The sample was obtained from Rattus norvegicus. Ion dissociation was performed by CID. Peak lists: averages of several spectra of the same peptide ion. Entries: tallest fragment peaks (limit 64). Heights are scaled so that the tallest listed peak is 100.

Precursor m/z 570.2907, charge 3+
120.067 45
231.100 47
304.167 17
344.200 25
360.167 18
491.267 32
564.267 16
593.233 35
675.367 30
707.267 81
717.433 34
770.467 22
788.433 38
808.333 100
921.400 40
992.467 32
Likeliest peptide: FTELLLAITNC[Carbamidomethyl]EER (99%)
Mods: carbamidomethylation on C11
Formula: C74H121N19O25S
Explained intensity: 84%
Backbone bonds with an ion: 7 of 13
Source protein: Ubiquitin carboxyl-terminal hydrolase CYLD (Cyld, Q66H62)
Position in protein: 96-109
Taxon: Rattus norvegicus
Stretches of unproven order: F1-L4, C11-E12, E13-R14
Annotation: 231.100 -> TE internal; 304.167 -> y2; 360.167 -> b3-H2O; 491.267 -> b4; 564.267 -> parent-H2O^3+; 593.233 -> y4; 707.267 -> y5; 717.433 -> b6; 770.467 -> b7-H2O; 788.433 -> b7; 808.333 -> y6; 921.400 -> y7; 992.467 -> y8